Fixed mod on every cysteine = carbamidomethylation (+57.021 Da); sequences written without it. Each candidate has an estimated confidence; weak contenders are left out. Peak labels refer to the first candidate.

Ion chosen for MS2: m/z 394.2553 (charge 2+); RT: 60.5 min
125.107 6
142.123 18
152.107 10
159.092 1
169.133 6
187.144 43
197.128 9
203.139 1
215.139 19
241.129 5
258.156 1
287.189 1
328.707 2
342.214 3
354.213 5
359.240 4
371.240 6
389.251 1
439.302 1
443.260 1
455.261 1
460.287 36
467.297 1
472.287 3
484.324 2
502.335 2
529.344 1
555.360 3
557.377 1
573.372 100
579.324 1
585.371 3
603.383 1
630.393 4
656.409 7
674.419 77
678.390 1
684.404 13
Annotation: 203.139 (y2 +LA) | 359.240 (y3 +R) | 460.287 (y4 +T) | 573.372 (y5 +L) | 287.189 (y5^2+) | 674.419 (y6 +T) | 215.139 (b2 +LT) | 585.371 (b5 +LTR) | 342.214 (y3-17) | 443.260 (y4-17) | 555.360 (y5-18) | 656.409 (y6-18) | 328.707 (y6-18^2+) | 197.128 (b2-18) | 187.144 (a2) | 557.377 (a5) | 258.156 (TR internal) | 371.240 (LTR internal) | 472.287 (TLTR internal) | 484.324 (LTRL internal)
Interpretation: LTLTRLA
ID confidence: very high
Mods: none
Calculated mass: 786.4963 Da
Matched intensity: 80%
Bond coverage: 5 of 6
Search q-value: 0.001
Measured neutral mass: 786.496 Da

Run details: Protease used: trypsin. Instrument used: Orbitrap Exploris 480. Fragmentation used: HCD.